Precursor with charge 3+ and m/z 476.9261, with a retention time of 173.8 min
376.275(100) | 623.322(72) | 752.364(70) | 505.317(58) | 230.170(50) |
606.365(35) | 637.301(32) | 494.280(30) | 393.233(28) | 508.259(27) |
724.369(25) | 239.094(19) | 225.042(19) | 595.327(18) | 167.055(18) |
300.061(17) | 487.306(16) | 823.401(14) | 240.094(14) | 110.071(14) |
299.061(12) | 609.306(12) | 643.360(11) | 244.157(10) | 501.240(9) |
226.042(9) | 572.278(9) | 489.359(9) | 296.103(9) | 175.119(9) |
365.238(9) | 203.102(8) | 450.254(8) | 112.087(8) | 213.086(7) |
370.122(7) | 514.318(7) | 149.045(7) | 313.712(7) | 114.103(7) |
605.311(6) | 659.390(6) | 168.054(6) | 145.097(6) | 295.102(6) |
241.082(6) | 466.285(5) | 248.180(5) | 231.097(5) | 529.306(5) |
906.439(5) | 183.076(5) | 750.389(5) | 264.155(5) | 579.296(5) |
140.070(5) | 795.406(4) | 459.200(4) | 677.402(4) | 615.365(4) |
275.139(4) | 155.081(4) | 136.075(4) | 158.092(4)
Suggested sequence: (+229.16)-YTEEATEK(+229.16) (near certain)
Molecular formula: C57[13C]8H103N11[15N]2O22
Calculated mass: 1427.7550 Da
Precursor error: +1.0 ppm
Intensity explained: 61%
Source protein: MIR domain-containing protein (CHLRE_16g665450v5, A0A2K3CTW4)
Protein positions: 2504-2511
Precursor neutral mass: 1427.756 Da
Stretches of unproven order: none
Identified fragments: 376.275 y1+; 505.317 y2+; 606.365 y3+; 677.402 y4+; 393.233 b1+; 494.280 b2+; 623.322 b3+; 752.364 b4+; 823.401 b5+; 487.306 y2-H2O+; 244.157 y2-H2O++; 659.390 y4-H2O+; 605.311 b3-H2O+; 906.439 b6-H2O+; 365.238 a1+; 466.285 a2+; 595.327 a3+; 724.369 a4+; 795.406 a5+; 203.102 TE-CO internal; 213.086 TE-H2O internal; 231.097 TE internal; 136.075 Imm-Y; 230.170 tag ion

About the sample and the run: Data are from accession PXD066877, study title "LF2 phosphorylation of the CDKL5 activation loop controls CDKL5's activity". Sample from Chlamydomonas reinhardtii. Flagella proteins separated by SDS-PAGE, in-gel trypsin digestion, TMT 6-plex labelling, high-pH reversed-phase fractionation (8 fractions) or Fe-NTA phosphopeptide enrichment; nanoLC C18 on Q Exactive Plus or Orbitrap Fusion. The peptides result from digestion with trypsin. These are HCD spectra.